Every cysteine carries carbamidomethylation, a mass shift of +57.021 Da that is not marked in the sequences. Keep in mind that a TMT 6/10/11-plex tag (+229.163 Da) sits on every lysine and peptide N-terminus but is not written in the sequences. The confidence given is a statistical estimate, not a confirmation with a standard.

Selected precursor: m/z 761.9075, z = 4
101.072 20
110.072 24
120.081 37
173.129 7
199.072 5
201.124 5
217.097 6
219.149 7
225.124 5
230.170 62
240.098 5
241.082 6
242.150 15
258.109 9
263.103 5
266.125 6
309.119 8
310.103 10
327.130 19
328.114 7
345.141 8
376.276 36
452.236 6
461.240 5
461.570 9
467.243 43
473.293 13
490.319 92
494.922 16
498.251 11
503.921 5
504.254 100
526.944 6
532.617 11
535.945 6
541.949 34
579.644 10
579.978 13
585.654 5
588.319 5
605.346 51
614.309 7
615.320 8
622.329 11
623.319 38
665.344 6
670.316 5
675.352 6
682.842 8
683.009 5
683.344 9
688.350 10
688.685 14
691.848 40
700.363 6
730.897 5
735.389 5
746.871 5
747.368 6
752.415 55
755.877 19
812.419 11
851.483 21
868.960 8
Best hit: no confident match

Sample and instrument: Species sampled: Mus musculus. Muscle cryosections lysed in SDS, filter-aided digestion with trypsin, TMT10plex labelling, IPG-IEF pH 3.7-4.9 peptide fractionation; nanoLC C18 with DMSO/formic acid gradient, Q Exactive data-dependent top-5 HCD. Recorded for this sample: strain: C57BL/6 background; material: tibialis anterior muscle; health: mixed: healthy and Duchenne muscular dystrophy models; multiplexed genotypes: wild type, mdx, mdx52 (3 mice each); fraction: IEF fraction 41. The sample was digested using trypsin. Peptides were fragmented with HCD and the spectra were recorded on Q Exactive.